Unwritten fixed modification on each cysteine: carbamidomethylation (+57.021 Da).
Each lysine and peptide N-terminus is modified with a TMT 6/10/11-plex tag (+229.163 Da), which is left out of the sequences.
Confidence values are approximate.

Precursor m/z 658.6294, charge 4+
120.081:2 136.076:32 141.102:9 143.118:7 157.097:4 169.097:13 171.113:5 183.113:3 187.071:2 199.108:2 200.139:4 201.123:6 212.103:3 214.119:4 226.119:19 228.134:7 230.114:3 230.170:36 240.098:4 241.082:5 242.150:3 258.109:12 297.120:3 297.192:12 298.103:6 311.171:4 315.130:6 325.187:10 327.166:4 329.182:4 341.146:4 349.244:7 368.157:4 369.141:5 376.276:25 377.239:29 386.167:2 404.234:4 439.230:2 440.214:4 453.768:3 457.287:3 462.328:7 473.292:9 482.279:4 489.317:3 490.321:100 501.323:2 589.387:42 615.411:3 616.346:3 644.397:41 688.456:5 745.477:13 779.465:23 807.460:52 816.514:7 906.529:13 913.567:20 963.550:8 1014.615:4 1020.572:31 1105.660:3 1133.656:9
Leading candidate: FLPGYVGGIQEGAVTPAGVVNK
Probability: 0.99
Elemental formula: C116[13C]8H197N27[15N]2O33 | Error: +1.8 ppm | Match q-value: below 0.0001 | Protein: 7-dehydrocholesterol reductase (DHCR7, Q9UBM7) | Position in protein: 121-142 | Order not fixed by the main ion series: P3-G4, Q10-V14, V20-N21
Labelled peaks: {"y1": 376.276, "y3": 589.387, "y4": 688.456, "y5": 745.477, "y6": 816.514, "y7": 913.567, "y7²⁺": 457.287, "y8": 1014.615, "b1": 377.239, "b2": 490.321, "b4": 644.397, "b5": 807.460, "b6": 906.529, "b7": 963.550, "b8": 1020.572, "b9": 1133.656, "y2-NH3": 473.292, "a1": 349.244, "a2": 462.328, "a5": 779.465, "a9": 1105.660, "int(PA-CO)": 141.102, "int(GI-CO)": 143.118, "int(VG)": 157.097, "int(PA)": 169.097, "int(GI)": 171.113, "int(VT-H2O)": 183.113, "int(EG)": 187.071, "int(TP)": 199.108, "int(VT)": 201.123, "int(VN)": 214.119, "int(PAG)": 226.119, "int(GGI)": 228.134, "int(QE-CO)": 230.114, "int(QE-H2O)": 240.098, "int(IQ)": 242.150, "int(QE)": 258.109, "int(QEG-H2O)": 297.120, "int(QEG)": 315.130, "int(PAGV)": 325.187, "int(TPAG)": 327.166, "int(GAVT)": 329.182, "int(QEGA)": 386.167, "imm. F": 120.081, "imm. Y": 136.076, "cleaved tag": 230.170}

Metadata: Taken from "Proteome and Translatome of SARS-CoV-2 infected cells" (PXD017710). The sample was obtained from Homo sapiens. Protease: trypsin. Mass spectrometer Q Exactive HF, fragmentation HCD.